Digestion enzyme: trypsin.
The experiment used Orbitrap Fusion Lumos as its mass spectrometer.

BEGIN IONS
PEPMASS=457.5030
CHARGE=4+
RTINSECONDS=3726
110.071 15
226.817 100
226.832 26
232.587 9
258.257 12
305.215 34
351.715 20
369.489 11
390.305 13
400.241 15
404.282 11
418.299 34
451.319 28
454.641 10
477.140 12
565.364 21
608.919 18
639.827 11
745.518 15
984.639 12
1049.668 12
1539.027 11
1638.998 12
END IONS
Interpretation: [+304.2071]-IMANYMPHNK[+304.2071]
Assignment confidence: almost certain
Other contenders: -
Mods: a TMTpro tag on the N-terminus and a TMTpro tag on K10
Formula: C69[13C]14H133N17[15N]4O20S2
Monoisotopic mass: 1825.9828 Da
Matched intensity: 39%
Backbone bonds with an ion: 5 of 9
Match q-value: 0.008
Neutral mass: 1825.983 Da
Marked peaks:
H immonium 110.071
cleaved tag 305.215
y3++ 351.715
a1 390.305
y4++ 400.241
b1 418.299
y1 451.319
y2 565.364